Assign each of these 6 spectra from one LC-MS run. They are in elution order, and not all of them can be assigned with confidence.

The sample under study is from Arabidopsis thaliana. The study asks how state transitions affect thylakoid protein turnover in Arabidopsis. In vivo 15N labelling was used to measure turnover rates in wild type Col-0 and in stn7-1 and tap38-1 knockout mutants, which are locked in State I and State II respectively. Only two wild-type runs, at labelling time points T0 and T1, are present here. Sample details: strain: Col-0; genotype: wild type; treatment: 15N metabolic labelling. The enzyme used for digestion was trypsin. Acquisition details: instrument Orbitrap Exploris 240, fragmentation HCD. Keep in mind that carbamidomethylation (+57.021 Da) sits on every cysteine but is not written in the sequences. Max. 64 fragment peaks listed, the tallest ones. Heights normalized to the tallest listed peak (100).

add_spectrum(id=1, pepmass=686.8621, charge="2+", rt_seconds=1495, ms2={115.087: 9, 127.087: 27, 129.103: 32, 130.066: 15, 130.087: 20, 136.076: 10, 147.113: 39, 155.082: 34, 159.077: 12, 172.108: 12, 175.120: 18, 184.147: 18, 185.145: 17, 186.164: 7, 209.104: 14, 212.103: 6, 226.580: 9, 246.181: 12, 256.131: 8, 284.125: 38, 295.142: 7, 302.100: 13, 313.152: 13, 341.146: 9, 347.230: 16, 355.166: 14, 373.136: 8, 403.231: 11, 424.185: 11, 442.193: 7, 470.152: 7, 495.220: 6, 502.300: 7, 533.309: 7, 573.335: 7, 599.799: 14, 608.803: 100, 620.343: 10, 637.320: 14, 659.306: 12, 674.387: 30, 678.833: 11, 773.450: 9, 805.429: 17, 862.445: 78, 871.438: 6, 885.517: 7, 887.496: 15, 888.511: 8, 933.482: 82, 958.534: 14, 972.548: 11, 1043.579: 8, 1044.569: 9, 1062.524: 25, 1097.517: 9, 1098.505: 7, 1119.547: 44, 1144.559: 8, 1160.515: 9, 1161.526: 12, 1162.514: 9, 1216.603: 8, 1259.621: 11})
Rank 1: IN[Deamidated]GEANVTAVNAAK
Reliability: 90%
Matched intensity: 18% | Precursor neutral mass: 1371.710 Da
Matched peaks: [(147.113, "y1"), (129.103, "y1-H2O"), (674.387, "y7"), (130.087, "y1-NH3"), (887.496, "y9"), (958.534, "y10"), (403.231, "y4"), (1259.621, "y13"), (773.450, "y8"), (573.335, "y6"), (502.300, "y5")]

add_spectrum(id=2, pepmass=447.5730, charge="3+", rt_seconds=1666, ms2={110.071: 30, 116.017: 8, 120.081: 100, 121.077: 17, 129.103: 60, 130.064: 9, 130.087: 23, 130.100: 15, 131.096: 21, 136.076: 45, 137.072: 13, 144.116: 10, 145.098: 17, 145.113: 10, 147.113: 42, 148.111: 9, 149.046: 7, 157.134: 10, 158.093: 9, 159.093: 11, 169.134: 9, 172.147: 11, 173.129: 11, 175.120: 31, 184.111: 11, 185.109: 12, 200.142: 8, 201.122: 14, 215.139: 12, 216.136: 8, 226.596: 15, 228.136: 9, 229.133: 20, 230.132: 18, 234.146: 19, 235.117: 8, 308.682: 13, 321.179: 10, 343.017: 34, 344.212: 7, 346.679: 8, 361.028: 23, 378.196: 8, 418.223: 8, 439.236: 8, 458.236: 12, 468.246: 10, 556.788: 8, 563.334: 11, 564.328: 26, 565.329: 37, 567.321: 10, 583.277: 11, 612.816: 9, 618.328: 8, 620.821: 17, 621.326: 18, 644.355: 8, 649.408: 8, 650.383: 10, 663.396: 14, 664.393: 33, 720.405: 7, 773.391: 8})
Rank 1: VQRPYLDFSSK isolated at M+1
Reliability: 99%
Matched intensity: 38% | Precursor neutral mass: 1339.697 Da (M+1 peak)
Matched peaks: [(120.081, "Imm-F"), (129.103, "y1-H2O"), (136.076, "Imm-Y"), (147.113, "y1"), (130.087, "y1-NH3"), (234.146, "y2"), (621.326, "y10(2+) isotope"), (620.821, "y10(2+)"), (583.277, "y5"), (184.111, "b3-NH3(2+)"), (468.246, "y4"), (321.179, "y3"), (228.136, "b2"), (556.788, "y9(2+)"), (200.142, "a2"), (644.355, "b5"), (216.136, "y2-H2O")]

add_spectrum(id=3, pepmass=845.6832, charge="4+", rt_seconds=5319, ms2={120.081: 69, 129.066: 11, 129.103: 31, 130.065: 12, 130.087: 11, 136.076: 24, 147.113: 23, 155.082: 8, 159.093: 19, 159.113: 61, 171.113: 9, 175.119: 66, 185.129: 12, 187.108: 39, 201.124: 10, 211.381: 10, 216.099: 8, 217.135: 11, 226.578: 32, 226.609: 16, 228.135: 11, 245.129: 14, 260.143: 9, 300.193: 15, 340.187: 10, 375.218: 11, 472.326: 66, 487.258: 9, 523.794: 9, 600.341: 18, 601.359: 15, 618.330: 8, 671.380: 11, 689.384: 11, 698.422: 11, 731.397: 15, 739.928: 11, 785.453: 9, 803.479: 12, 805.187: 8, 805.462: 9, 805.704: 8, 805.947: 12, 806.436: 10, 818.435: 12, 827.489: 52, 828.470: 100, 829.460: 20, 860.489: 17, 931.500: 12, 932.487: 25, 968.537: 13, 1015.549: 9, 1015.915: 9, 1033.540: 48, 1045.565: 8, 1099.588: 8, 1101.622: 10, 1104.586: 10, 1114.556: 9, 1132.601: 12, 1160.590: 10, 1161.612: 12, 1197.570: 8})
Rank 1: SVLAEAVNMDGASLDKFIEQQVTNSGWIVEK isolated at M+1
Reliability: 80%
Alternatives: SVLAEAVN[Deamidated]MDGASLDKFIEQQVTNSGWIVEK, 5%
Precursor neutral mass: 3378.704 Da (M+1 peak)
Matched peaks (first sequence): [(120.081, "Imm-F"), (159.113, "a2"), (1033.540, "y9"), (187.108, "b2"), (129.103, "y1-H2O"), (932.487, "y8"), (147.113, "y1"), (159.093, "Imm-W"), (300.193, "b3"), (818.435, "y7"), (1132.601, "y10"), (130.087, "y1-NH3"), (216.099, "GAS internal")]

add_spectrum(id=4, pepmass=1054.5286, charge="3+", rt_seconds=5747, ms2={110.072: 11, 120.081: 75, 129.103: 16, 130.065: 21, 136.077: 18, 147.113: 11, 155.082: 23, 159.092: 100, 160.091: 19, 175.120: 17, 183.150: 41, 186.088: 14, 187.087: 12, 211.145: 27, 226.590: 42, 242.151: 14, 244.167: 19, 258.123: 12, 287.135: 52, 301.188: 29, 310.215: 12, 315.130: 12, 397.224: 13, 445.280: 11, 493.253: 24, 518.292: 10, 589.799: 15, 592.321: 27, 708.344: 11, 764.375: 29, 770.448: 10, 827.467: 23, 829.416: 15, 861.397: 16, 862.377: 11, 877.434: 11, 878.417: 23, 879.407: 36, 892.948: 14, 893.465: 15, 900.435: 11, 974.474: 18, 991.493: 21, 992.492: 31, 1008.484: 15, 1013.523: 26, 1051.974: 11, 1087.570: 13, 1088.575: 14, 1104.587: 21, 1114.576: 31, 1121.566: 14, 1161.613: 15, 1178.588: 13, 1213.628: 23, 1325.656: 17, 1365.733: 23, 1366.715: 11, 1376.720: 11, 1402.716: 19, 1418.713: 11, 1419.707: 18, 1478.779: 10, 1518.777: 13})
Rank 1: NGRLAM[Oxidation]FAMLGFFIQAYVTGEGPVENLAK isolated at M+1
Reliability: 30%
Alternatives: NGRLAM[Oxidation]FAMLGFFIQ[Deamidated]AYVTGEGPVENLAK, 10%
Precursor neutral mass: 3160.564 Da (M+1 peak)
Matched peaks (first sequence): [(120.081, "Imm-F"), (1114.576, "y11"), (1013.523, "y10"), (1213.628, "y12"), (827.467, "y8"), (136.077, "Imm-Y"), (974.474, "b17(2+)"), (1325.656, "b12"), (129.103, "y1-H2O"), (1008.484, "b9"), (589.799, "b11(2+)"), (1121.566, "b10"), (892.948, "b16(2+)"), (1178.588, "b11"), (445.280, "y4"), (1376.720, "y13"), (147.113, "y1"), (877.434, "b8"), (770.448, "y7")]

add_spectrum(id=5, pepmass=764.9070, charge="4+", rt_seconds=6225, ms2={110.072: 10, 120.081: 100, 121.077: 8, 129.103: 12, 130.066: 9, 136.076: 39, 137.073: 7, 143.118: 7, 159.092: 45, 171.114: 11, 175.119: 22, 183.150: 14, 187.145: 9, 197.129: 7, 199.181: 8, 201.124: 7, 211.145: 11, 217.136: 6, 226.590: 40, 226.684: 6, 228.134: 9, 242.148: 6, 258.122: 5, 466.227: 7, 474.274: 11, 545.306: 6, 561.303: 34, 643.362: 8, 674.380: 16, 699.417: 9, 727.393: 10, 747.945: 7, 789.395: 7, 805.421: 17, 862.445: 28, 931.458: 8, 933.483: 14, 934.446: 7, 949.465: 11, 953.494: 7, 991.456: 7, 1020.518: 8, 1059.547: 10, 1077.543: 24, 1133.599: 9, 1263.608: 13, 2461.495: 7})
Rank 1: VDDKYAIGSLAFAGVVALWGSAGMISAIDR isolated at M+3
Reliability: 90%
Matched intensity: 66% | Protein: Protein CURVATURE THYLAKOID 1B, chloroplastic (CURT1B, Q8LCA1) | Protein's organism: Arabidopsis thaliana | Precursor neutral mass: 3055.599 Da (M+3 peak)
Matched peaks: [(120.081, "Imm-F"), (159.092, "Imm-W"), (136.076, "Imm-Y"), (561.303, "y5"), (862.445, "b8"), (1077.543, "y11"), (175.119, "y1"), (805.421, "b7"), (674.380, "y6"), (933.483, "y9"), (1263.608, "y12"), (474.274, "y4"), (171.114, "IG internal"), (949.465, "b9"), (1059.547, "y11-H2O"), (1133.599, "b11"), (228.134, "AGV internal"), (1020.518, "y10"), (931.458, "b9-H2O"), (466.227, "b9-H2O(2+)"), (201.124, "SL internal"), (143.118, "IG-CO internal")]

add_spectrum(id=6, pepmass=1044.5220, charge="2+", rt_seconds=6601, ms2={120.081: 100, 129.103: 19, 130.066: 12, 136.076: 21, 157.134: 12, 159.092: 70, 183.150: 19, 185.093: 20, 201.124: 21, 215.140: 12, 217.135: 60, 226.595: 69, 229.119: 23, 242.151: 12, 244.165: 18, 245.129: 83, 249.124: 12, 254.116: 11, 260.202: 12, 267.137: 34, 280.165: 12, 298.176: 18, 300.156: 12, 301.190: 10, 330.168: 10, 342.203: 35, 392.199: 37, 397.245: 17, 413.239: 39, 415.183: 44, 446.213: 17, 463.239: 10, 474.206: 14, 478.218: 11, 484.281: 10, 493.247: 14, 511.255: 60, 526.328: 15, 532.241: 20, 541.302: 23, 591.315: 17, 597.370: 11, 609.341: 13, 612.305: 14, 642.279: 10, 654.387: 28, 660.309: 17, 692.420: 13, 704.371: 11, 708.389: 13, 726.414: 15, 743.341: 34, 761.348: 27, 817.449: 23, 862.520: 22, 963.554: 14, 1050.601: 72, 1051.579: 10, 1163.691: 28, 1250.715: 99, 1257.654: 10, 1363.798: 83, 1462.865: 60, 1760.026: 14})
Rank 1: DLLAQLYPSFAEGATPFFT
Reliability: 99%
Matched intensity: 29% | Precursor neutral mass: 2087.029 Da
Matched peaks: [(120.081, "Imm-F"), (511.255, "y4"), (413.239, "b4"), (392.199, "PFF internal"), (342.203, "b3"), (267.137, "y2"), (654.387, "b6"), (817.449, "b7"), (541.302, "b5"), (229.119, "b2"), (201.124, "a2"), (136.076, "Imm-Y"), (532.241, "PSFAE internal"), (612.305, "y5"), (493.247, "y4-H2O"), (249.124, "y2-H2O")]